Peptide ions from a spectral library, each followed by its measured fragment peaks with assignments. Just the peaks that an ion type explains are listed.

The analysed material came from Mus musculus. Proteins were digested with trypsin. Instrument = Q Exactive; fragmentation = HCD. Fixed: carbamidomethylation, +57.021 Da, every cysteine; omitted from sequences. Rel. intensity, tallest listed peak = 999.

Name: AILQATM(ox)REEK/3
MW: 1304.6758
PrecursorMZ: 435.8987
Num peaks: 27
101.071 25 imm. Q
102.055 30 imm. E
129.102 189 y1-H2O
130.086 70 y1-NH3
147.113 116 y1
157.134 999 a2
185.128 203 b2
200.102 23 int(QA)
242.150 206 int(LQ)
258.145 74 y2-H2O
276.155 65 y2
313.186 43 int(LQA)
405.196 27 y3
408.712 38 y7-CH4SO++
440.713 98 y7++
472.744 41 y8-CH4SO++
495.738 129 y8-H2O++
496.233 168 y8-NH3++
504.744 103 y8++
529.285 192 y9-CH4SO++
552.284 22 y9-H2O++
561.286 322 y9++
708.328 21 y5
745.383 60 b7
809.374 58 y6
816.420 150 y7-CH4SO
880.419 169 y7
Probability: 99%

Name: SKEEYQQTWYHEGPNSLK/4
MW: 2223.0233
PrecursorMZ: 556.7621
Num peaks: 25
101.071 233 imm. Q
102.055 119 imm. E
110.072 389 imm. H
129.102 865 y1-H2O
130.086 214 y1-NH3
136.076 999 imm. Y
147.113 534 y1
159.091 112 imm. W
173.092 79 b3++
216.134 162 b2
260.195 81 y2
327.164 82 b3-H2O
441.223 171 y8++
474.216 157 b4
522.752 122 y9++
523.257 129 y9++ M+1
615.351 235 y6
637.279 101 b5
666.311 146 y11++
721.346 90 y12-H2O++
721.834 116 y12-NH3++
726.359 92 y7-H2O
744.380 206 y7
881.442 161 y8
1044.496 97 y9
Probability: 99%

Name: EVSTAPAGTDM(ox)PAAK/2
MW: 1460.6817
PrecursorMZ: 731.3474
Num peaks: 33
102.056 39 a1
141.102 85 int(AP-CO)
147.113 52 y1
169.097 61 int(AP)
171.077 171 int(ST-H2O)
189.087 61 int(ST)
201.123 386 a2
211.108 101 b2-H2O
229.119 177 b2
252.136 44 int(TAP-H2O)
270.146 68 int(TAP)
298.139 162 b3-H2O
316.151 66 b3
386.240 187 y4
399.188 192 b4-H2O
455.736 47 y10-CH4SO++
469.276 60 y5-CH4SO
470.222 119 b5-H2O
487.734 386 y10++
523.254 68 y11++
533.272 133 y5
589.226 50 int(PAGTDM(ox))
648.311 63 y6
742.368 102 y8-CH4SO
806.369 212 y8
877.403 98 y9
910.461 632 y10-CH4SO
956.445 86 y10-H2O
974.459 999 y10
981.493 69 y11-CH4SO
982.492 75 y11-CH4SO M+1
1045.493 130 y11
1233.564 92 y13
Probability: 99%

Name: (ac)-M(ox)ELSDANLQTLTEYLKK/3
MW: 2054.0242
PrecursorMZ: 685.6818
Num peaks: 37
129.102 126 y1-H2O
130.087 42 y1-NH3
136.076 65 imm. Y
147.113 78 y1
162.059 94 a1
190.053 999 b1
197.128 69 int(TL-H2O)
200.139 28 int(NL-CO)
203.066 47 int(SD)
215.139 142 int(TL)
225.123 32 int(EL-H2O)
228.135 24 int(NL)
242.186 27 int(LK)
243.133 49 int(EL)
255.097 93 b2-CH4SO
274.103 43 int(SDA)
275.207 96 y2
301.115 28 int(DAN)
319.096 173 b2
388.144 51 int(SDAN)
388.291 58 y3
394.161 29 int(TEY)
414.197 25 int(DANL)
432.180 24 b3
551.353 54 y4
675.882 33 y11++
680.395 41 y5
711.392 31 y12++
755.315 28 b7-CH4SO
781.446 113 y6
812.436 80 y14++
868.967 24 y15++
894.529 72 y7
995.573 213 y8
1106.619 55 y9-NH3
1123.632 123 y9
1236.727 69 y10
Probability: 99%

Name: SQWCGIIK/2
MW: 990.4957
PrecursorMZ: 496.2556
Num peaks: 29
129.102 130 y1-H2O
130.087 160 y1-NH3
133.043 26 imm. C(cam)
147.113 301 y1
159.092 239 imm. W
188.103 70 a2
198.087 84 b2-H2O
199.071 119 b2-NH3
216.098 800 b2
218.059 34 int(CG)
242.186 30 y2-H2O
260.197 261 y2
284.195 19 int(GII)
295.671 18 y5++
319.122 28 int(WC-CO)
331.143 266 int(CGI)
347.117 114 int(WC)
373.280 34 y3
380.195 50 y6-NH3++
388.709 24 y6++
402.176 26 b3
404.139 229 int(WCG)
430.302 293 y4
444.229 106 y7-NH3++
517.223 175 int(WCGI)
590.333 376 y5
759.385 37 y6-NH3
776.412 999 y6
887.442 184 y7-NH3
Probability: 99%